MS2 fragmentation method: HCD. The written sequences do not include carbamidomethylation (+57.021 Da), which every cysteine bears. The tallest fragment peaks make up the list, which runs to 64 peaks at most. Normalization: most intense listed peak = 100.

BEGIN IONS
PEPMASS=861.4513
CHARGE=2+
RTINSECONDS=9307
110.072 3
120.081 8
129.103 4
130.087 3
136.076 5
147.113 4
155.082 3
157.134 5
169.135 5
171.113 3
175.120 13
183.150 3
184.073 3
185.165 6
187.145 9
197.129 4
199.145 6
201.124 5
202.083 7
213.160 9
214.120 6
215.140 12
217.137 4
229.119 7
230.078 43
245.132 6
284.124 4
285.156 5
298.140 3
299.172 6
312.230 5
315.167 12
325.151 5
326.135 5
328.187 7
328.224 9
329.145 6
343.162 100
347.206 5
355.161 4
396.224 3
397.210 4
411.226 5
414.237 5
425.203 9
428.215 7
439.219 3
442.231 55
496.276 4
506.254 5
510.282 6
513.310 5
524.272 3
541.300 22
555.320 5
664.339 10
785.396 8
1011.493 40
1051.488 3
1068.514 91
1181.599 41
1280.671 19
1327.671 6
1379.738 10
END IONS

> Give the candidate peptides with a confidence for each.
NDIVVLGPEQFYATR [confident, 99%]

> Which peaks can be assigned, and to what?
F immonium 120.08, Y immonium 136.08, int(GP) 155.08, int(LG) 171.11, y1 175.12, int(IV-CO) 185.17, int(VV) 199.15, int(DI-CO) 201.12, a2 202.08, int(IV) 213.16, int(DI) 229.12, b2 230.08, int(GPE) 284.12, int(IVV) 312.23, a3 315.17, b3-H2O 325.15, b3-NH3 326.14, int(DIV) 328.19, b3 343.16, y3 347.21, int(PEQ) 355.16, int(LGPE) 397.21, a4 414.24, b4-NH3 425.20, b4 442.23, y8++ 506.25, b5-NH3 524.27, b5 541.30, y6 785.40, y8 1011.49, y9-NH3 1051.49, y9 1068.51, y10 1181.60, y11 1280.67, y12 1379.74

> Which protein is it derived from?
Serum paraoxonase/lactonase 3 (PON3, Q15166), residues 167 to 181.